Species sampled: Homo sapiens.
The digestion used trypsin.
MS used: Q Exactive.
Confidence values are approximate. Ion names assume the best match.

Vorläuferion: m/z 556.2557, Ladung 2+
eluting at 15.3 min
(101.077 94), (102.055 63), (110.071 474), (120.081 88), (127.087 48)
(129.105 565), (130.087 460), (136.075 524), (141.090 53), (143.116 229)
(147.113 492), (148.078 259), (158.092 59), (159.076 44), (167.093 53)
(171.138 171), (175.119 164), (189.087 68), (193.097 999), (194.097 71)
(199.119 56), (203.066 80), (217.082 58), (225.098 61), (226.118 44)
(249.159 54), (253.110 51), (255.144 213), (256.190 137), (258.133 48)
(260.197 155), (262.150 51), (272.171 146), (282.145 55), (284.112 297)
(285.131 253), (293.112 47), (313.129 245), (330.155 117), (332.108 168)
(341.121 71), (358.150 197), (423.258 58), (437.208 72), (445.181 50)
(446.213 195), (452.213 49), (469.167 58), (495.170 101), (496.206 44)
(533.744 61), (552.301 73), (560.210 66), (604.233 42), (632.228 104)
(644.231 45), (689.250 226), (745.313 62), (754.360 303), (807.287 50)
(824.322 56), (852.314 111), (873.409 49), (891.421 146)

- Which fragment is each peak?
  102.055: imm(E)
110.071: imm(H)
130.087: y1-NH3
136.075: imm(Y)
147.113: y1
193.097: a1
203.066: internal SD
225.098: internal HS
260.197: y2
293.112: internal EY
330.155: a2
332.108: internal SDE
358.150: b2
423.258: y3
437.208: y7-H2O 2+
445.181: b3
446.213: y7 2+
469.167: internal HSDE
495.170: internal SDEY
552.301: y4
560.210: b4
689.250: b5
754.360: y6
824.322: a6
852.314: b6
873.409: y7-H2O
891.421: y7

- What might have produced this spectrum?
    (+57.02)-YHSDEYIK	0.90

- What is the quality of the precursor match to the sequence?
  The error is -1.2 ppm relative to the theoretical m/z of 556.2564.

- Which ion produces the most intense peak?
  m/z 193.097 is assigned as a1, that is, the first residue (Y), charge 1+, minus CO.

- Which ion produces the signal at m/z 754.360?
  Identity of m/z 754.360: y6 - the last 6 residues (SDEYIK), charge 1+.